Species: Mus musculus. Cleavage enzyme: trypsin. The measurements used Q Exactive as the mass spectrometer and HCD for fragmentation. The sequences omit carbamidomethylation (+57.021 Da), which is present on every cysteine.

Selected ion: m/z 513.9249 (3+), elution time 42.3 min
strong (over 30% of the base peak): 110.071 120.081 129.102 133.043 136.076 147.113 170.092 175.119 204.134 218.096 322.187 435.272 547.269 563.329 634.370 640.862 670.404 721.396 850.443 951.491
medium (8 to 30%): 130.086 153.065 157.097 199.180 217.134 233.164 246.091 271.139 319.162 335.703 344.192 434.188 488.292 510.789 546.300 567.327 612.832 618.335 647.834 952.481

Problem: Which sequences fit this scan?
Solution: NMTK(gg)TESAQLFR
Est. probability: 99%
Alternative assignments: none

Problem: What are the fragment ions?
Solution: imm F (120.081); y1 (175.119); a2 (218.096); b2 (246.091); y2 (322.187); y3 (435.272); y4-NH3 (546.300); y4 (563.329); y5 (634.370); y6 (721.396); y7 (850.443); y8 (951.491)

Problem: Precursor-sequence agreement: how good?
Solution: Calculated m/z 513.9243 implies an error of +1.1 ppm.

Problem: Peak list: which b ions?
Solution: b2.

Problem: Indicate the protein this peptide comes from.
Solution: Sodium/hydrogen exchanger 9 (Slc9a9, Q8BZ00), residues 515 to 526.

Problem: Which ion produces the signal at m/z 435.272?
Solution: You are looking at y3 at m/z 435.272, which corresponds to the last 3 residues (LFR), charge 1+.